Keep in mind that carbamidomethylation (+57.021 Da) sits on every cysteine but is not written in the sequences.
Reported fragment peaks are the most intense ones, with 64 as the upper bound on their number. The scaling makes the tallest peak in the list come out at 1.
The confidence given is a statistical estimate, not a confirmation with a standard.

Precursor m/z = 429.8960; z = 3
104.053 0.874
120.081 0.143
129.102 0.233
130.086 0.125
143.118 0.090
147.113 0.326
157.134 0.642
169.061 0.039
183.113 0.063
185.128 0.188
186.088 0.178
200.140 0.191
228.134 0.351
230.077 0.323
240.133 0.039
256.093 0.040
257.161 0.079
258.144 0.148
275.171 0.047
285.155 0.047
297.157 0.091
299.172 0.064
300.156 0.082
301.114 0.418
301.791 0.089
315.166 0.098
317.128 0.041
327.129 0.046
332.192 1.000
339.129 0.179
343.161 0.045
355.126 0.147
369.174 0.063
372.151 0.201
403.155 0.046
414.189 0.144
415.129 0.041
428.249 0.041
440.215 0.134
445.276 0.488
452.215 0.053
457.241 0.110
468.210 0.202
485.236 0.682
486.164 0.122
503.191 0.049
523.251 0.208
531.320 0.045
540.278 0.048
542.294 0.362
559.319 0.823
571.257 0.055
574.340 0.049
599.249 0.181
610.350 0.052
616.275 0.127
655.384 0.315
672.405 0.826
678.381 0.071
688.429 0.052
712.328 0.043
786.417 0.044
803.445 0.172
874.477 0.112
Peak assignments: 147.113 -> y1 +K, 275.171 -> y2 +Q, 332.192 -> y3 +G, 445.276 -> y4 +I, 559.319 -> y5 +N, 672.405 -> y6 +L, 803.445 -> y7 +M, 874.477 -> y8 +A, 185.128 -> b2 +AL, 300.156 -> b3 +D, 485.236 -> b5 +NA, 616.275 -> b6 +M, 129.102 -> y1-H2O, 130.086 -> y1-NH3, 257.161 -> y2-H2O, 258.144 -> y2-NH3, 315.166 -> y3-NH3, 428.249 -> y4-NH3, 542.294 -> y5-NH3, 786.417 -> y7-NH3, 468.210 -> b5-NH3, 599.249 -> b6-NH3, 712.328 -> b7-NH3, 157.134 -> a2, 457.241 -> a5, 186.088 -> internal-NA, 200.140 -> internal-LN-CO, 228.134 -> internal-LN, 230.077 -> internal-DN, 285.155 -> internal-NIG, 299.172 -> internal-IGQ, 301.114 -> internal-DNA, 317.128 -> internal-NAM, 343.161 -> internal-LDN, 104.053 -> M immonium
Top candidate: ALDNAMLNIGQK, 0.99
Share of listed intensity explained: 78%
Taxon: Sordaria macrospora
Observed mass: 1286.666 Da

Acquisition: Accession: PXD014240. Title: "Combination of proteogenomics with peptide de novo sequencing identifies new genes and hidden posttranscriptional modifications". The sample was taken from Sordaria macrospora. Conditions of this sample: strain: R19027 (wild type); genotype: wild type; genome: PRJNA391581; material: mycelium; time: 7 days; medium: BMM liquid medium; method: trypsin digestion, pH 8. The proteins had been digested by trypsin.